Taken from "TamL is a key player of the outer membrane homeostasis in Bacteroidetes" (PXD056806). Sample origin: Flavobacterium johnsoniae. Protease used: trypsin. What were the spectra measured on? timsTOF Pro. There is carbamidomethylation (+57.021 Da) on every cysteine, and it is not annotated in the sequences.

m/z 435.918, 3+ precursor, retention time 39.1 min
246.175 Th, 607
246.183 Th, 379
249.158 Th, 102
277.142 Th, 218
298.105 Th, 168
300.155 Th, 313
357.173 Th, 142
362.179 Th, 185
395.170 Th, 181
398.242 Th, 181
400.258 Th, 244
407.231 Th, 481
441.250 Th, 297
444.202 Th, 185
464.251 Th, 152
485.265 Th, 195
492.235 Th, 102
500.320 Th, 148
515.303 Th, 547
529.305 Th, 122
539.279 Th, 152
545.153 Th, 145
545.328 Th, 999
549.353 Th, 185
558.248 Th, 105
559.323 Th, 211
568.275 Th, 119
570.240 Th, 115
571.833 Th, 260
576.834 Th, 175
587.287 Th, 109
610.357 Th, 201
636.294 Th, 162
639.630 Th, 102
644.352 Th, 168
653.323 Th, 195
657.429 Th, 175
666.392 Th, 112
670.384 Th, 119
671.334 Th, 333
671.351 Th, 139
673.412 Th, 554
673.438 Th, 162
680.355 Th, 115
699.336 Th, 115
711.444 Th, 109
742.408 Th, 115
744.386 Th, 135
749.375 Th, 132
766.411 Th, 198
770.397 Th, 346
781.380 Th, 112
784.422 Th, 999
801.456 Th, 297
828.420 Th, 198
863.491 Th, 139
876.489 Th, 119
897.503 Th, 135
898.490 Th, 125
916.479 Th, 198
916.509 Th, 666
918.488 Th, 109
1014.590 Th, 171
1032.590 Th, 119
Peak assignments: 246.183 = y2, 545.328 = y5, 673.412 = y6, 916.509 = y8, 515.303 = y9^2, 571.833 = y10^2, 898.490 = y8-18, 744.386 = b6-17, 249.158 = a2, 300.155 = internal GEL
Matches: {"YLINEKGELVK": "99%"}
Cleavages seen: 6 of 10; Residues the ladder does not order: N4-E5, G7-L9, V10-K11